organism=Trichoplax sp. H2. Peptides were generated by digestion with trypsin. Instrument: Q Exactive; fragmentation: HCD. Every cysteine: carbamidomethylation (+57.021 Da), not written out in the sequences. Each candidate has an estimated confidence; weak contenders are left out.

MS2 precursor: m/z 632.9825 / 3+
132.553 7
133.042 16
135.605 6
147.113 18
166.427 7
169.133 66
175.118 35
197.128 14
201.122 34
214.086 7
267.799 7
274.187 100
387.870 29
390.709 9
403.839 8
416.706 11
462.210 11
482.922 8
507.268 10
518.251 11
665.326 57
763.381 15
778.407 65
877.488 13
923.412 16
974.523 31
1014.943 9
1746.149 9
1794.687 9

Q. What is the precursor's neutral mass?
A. The value is 1895.926 Da, the product of (m/z − 1.00728) and 3.

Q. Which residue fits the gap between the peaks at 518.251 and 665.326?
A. Delta = 147.075; match: phenylalanine (F) (residue mass 147.068).

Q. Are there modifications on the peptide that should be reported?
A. Nope.

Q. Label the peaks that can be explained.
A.
133.04  Imm-C(cam)
169.13  int PV-CO
175.12  y1
197.13  int PV
274.19  y2
462.21  b9++
507.27  b5
518.25  y4
665.33  y5
763.38  b8
778.41  y6
877.49  y7
923.41  b9
974.52  y8

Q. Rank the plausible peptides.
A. LGQHAAANCPVIFEDVR
ID confidence: 0.99

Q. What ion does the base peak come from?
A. At m/z 274.187: y2, corresponding to the last 2 residues (VR), charge 1+.

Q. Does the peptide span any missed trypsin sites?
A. No missed sites.

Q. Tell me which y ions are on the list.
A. y1, y2, y4, y5, y6, y7 and y8.

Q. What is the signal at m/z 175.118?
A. The identity of the m/z 175.118 peak is y1: the last residue (R), charge 1+.